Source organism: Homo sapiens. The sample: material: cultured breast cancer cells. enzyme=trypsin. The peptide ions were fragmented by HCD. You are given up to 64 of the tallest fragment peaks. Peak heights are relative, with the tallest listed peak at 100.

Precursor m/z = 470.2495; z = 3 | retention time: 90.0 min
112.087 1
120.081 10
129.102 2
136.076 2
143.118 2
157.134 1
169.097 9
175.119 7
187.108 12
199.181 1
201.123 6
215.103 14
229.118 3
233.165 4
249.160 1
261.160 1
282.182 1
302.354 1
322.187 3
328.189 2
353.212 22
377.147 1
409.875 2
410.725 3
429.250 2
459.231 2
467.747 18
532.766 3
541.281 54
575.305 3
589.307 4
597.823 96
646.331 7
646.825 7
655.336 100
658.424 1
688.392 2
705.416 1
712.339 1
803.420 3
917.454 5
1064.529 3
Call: VDLFNDLNRFR
Conf.: 99%
Chemical formula: C63H97N19O18 | Calculated monoisotopic mass: 1407.7259 Da | Intensity explained: 92% | From protein: C2 domain-containing protein 5 (C2CD5, Q86YS7) | Protein positions: 128-138 | Protein's organism: Homo sapiens | Precursor neutral mass: 1407.727 Da | Residues the ladder does not order: L7-R9
Identified fragments:
112.087 1 R-NH3 immonium
120.081 10 F immonium
129.102 2 ?
136.076 2 ?
143.118 2 ?
157.134 1 ?
169.097 9 ?
175.119 7 y1
187.108 12 a2
199.181 1 ?
201.123 6 internal-DL-CO
215.103 14 b2
229.118 3 internal-DL
233.165 4 internal-LF-CO
249.160 1 ?
261.160 1 internal-LF
282.182 1 ?
302.354 1 ?
322.187 3 y2
328.189 2 b3
353.212 22 y5^2+
377.147 1 internal-FND
409.875 2 ?
410.725 3 y6^2+
429.250 2 ?
459.231 2 y7-NH3^2+
467.747 18 y7^2+
532.766 3 y8-NH3^2+
541.281 54 y8^2+
575.305 3 y4-NH3
589.307 4 ?
597.823 96 y9^2+
646.331 7 y10-H2O^2+
646.825 7 y10-NH3^2+
655.336 100 y10^2+
658.424 1 ?
688.392 2 y5-NH3
705.416 1 y5
712.339 1 ?
803.420 3 y6-NH3
917.454 5 y7-NH3
1064.529 3 y8-NH3